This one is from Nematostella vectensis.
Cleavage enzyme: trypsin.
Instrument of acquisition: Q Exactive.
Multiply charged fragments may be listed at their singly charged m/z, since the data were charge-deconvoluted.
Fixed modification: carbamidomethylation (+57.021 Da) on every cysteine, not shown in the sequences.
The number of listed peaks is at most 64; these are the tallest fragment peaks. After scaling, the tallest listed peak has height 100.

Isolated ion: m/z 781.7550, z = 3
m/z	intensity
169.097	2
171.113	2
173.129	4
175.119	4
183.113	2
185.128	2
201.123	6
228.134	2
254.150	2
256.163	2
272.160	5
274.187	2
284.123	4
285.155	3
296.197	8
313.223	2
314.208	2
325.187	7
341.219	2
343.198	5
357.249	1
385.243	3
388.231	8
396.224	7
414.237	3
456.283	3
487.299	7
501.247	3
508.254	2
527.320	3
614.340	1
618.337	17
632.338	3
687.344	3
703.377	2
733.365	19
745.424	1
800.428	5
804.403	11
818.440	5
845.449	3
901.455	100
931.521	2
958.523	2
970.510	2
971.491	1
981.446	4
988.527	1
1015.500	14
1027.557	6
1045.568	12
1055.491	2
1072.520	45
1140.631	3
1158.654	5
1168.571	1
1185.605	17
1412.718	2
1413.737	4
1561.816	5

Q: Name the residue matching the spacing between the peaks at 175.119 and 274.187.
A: The gap is 99.068, which matches valine (V), residue mass 99.068.

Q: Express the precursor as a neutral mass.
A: Computed: 2342.243 Da. Method: (m/z − 1.00728) × 3.

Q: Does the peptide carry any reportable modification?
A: No, there is none to report.

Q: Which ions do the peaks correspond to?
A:
175.119,y1
274.187,y2
388.231,y3
487.299,y4
618.337,y5
733.365,y6
804.403,y7
901.455,y8
1015.500,y9
508.254,y9^2
1072.520,y10
1185.605,y11
1412.718,y14
201.123,b2
314.208,b3
385.243,b4
456.283,b5
527.320,b6
818.440,b9
931.521,b10
1045.568,b12
1158.654,b13
1055.491,y10-17
1168.571,y11-17
971.491,y20-17^2
183.113,b2-18
296.197,b3-18
800.428,b9-18
1027.557,b12-18
1140.631,b13-18
173.129,a2
357.249,a4
169.097,internal PA
171.113,internal LG
185.128,internal LA
228.134,internal LGG
254.150,internal SLA-18
272.160,internal SLA
284.123,internal PAD
285.155,internal LGN
341.219,internal LGGI
343.198,internal SLAA

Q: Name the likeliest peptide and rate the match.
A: {"ISLAAASGFLGGILGNPADMVNVR": "99%"}

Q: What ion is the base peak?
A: m/z 901.455, ion y8, the last 8 residues (PADMVNVR), charge 1+.